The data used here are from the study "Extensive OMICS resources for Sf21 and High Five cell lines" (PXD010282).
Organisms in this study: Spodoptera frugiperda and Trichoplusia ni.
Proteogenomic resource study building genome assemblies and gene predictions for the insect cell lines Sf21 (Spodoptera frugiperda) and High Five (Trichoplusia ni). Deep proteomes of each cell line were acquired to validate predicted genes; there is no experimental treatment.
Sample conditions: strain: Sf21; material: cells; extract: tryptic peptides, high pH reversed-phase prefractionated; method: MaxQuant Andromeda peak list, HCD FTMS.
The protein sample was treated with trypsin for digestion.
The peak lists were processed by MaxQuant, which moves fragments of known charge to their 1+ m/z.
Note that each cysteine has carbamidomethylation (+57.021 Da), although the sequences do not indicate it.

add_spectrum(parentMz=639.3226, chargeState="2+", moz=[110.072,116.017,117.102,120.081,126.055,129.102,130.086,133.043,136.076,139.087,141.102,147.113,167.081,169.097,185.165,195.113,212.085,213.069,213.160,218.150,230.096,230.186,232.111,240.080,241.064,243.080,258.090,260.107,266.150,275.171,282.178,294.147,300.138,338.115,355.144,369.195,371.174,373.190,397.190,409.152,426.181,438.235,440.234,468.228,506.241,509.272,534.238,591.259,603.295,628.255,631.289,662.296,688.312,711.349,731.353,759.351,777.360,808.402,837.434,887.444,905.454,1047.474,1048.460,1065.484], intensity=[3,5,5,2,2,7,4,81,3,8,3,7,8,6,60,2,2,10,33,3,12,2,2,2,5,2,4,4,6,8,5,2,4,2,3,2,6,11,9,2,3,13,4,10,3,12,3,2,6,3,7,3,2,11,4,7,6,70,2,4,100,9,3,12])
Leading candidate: IVCPPAMAYGAK (confident, 99%)
Calculated monoisotopic mass: 1276.6308 Da
Share of listed intensity explained: 81%
Backbone bonds with an ion: 9 of 11
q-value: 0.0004
Precursor neutral mass: 1276.631 Da
Peak annotations: 129.102 is y_1-H2O; 130.086 is y_1-NH3; 133.043 is imm. C(cam); 136.076 is imm. Y; 141.102 is PA-CO internal; 147.113 is y_1; 169.097 is PA internal; 185.165 is a_2; 195.113 is PP internal; 213.160 is b_2; 218.150 is y_2; 230.096 is CP-CO internal; 232.111 is VC-CO internal; 258.090 is CP internal; 260.107 is VC internal; 266.150 is PPA internal; 275.171 is y_3; 300.138 is PAM internal; 355.144 is CPP internal; 371.174 is PAMA internal; 373.190 is b_3; 397.190 is PPAM internal; 426.181 is CPPA internal; 438.235 is y_4; 468.228 is PPAMA internal; 509.272 is y_5; 534.238 is PAMAY internal; 591.259 is PAMAYG internal; 631.289 is PPAMAY internal; 711.349 is y_7; 808.402 is y_8; 905.454 is y_9; 1048.460 is y_10-NH3; 1065.484 is y_10